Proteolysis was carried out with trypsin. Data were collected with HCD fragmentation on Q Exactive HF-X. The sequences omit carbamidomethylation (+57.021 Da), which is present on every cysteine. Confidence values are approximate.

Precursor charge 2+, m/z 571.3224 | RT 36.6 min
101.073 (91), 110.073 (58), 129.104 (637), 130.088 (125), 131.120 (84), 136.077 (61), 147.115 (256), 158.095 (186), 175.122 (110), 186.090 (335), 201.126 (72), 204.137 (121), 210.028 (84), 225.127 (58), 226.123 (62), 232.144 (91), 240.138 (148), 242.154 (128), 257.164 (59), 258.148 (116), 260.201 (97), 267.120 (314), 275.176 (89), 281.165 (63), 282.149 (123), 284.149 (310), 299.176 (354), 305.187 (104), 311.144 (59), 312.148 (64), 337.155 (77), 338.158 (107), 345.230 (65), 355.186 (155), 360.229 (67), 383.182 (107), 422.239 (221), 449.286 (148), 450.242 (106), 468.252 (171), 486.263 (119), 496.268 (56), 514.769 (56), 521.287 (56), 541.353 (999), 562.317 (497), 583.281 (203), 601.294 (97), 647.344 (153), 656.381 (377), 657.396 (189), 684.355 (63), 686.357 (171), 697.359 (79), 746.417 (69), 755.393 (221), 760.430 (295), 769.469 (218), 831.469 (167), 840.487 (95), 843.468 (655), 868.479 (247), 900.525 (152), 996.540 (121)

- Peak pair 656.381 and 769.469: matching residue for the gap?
  That is a gap of 113.088, so it matches leucine or isoleucine (L/I) (residue mass 113.084).

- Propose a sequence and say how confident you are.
  EDKLDPVIGR [very high, 99%]

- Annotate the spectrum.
  y1 175.122
y2 232.144
y3 345.230
y5 541.353
y6 656.381
y7 769.469
y8^2 449.286
b4 486.263
b5 601.294
y1-NH3 158.095
b4-H2O 468.252
b5-H2O 583.281
parent-H2O^2 562.317

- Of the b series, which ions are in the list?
  b4 and b5.

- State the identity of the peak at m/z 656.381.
  Ion y6 is the peak at m/z 656.381: the last 6 residues (DPVIGR), charge 1+.

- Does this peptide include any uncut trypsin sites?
  The count is 1, after K3.

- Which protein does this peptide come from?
  ATP-dependent Clp protease ATP-binding subunit (CNY62_06330, A0A1D2KCM1, Brochothrix thermosphacta), residues 175 to 184; the same sequence is also encoded elsewhere (other genes: 1).